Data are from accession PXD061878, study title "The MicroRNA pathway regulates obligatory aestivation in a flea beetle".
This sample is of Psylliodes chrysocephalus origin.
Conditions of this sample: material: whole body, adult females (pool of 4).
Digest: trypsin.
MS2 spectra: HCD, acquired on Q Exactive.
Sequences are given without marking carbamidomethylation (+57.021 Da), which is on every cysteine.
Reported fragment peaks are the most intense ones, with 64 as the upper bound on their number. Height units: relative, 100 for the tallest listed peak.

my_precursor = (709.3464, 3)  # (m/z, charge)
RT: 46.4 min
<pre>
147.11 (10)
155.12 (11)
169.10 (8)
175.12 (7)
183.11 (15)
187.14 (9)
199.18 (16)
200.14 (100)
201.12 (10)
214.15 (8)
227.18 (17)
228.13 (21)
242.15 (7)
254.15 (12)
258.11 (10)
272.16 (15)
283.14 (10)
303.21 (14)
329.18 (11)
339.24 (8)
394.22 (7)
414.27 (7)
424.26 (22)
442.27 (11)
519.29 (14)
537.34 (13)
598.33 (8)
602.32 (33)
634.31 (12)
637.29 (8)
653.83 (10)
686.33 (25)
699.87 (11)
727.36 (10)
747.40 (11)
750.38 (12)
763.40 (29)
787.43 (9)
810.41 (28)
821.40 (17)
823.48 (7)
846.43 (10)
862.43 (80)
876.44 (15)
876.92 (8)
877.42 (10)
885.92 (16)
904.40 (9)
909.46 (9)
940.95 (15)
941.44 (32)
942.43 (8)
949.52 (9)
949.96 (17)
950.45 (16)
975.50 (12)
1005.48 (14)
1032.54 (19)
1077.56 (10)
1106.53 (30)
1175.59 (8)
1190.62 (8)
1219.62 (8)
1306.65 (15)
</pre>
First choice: NIQESTFSLTEELDTDRK
ID confidence: very high, 99%
Molecular formula: C89H144N24O36 | Monoisotopic mass: 2125.0175 Da | Matched intensity: 38% | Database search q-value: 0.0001 | Protein match: dihydropyrimidinase (PSYICH_LOCUS6754, A0A9P0CP27) | Measured neutral mass: 2125.017 Da | Order taken from the database: N1-I2, S5-T6, T15-D16
Matched peaks:
147.11: y1
200.14: a2
228.13: b2
303.21: y2
519.29: y4
634.31: y5
653.83: y11 2+
727.36: y12 2+
747.40: y6
821.40: y14 2+
876.44: y7
876.92: y15-H2O 2+
877.42: y15-H2O 2+ 13C
885.92: y15 2+
940.95: y16-H2O 2+
941.44: y16-NH3 2+
1005.48: y8
1106.53: y9
1219.62: y10
1306.65: y11
Probably mixed in: IGTIGIPYPGTEAK/2 at m/z 708.89, with b3 272.16, b5 442.27, y6 602.32, y8 862.43, y10 1032.54